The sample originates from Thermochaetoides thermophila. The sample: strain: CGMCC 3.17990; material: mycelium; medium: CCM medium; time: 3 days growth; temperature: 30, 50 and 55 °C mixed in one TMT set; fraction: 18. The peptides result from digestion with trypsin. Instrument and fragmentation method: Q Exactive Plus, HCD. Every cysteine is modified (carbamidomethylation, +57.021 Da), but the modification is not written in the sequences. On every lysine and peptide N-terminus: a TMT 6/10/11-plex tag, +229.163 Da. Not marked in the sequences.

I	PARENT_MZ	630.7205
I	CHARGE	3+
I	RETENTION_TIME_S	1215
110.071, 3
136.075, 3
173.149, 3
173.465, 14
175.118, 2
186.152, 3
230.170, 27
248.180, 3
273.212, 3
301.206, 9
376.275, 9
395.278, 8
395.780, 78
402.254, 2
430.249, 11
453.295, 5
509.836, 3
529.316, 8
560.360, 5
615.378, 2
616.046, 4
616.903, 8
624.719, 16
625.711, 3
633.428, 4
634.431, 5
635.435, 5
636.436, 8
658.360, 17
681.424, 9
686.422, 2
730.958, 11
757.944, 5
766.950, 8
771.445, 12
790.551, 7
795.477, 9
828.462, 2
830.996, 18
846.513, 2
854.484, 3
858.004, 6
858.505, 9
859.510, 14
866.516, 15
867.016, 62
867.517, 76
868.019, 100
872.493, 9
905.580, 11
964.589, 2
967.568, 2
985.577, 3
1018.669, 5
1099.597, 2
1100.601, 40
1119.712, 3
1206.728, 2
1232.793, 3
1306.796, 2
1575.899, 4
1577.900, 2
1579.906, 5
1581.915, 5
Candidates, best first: {"AEVELTIDGKK": "confident"}
Formula: C76[13C]12H151N16[15N]3O25; Explained intensity: 45%; Backbone bonds with an ion: 9 of 10; Termini: one end was not made by the enzyme; Order not fixed by the main ion series: G9-K10
Fragment matches:
230.170: tag ion
273.212: a1
301.206: b1
376.275: y1
395.780: y3++
402.254: a2
430.249: b2
453.295: y4++
509.836: y5++
529.316: b3
560.360: y6++
616.903: y7++
624.719: precursor-H2O+++
658.360: b4
681.424: y8++
730.958: y9++
757.944: b10++
771.445: b5
790.551: y3
795.477: y10++
854.484: b6-H2O
872.493: b6
905.580: y4
967.568: b7-H2O
985.577: b7
1018.669: y5
1100.601: b8
1119.712: y6
1232.793: y7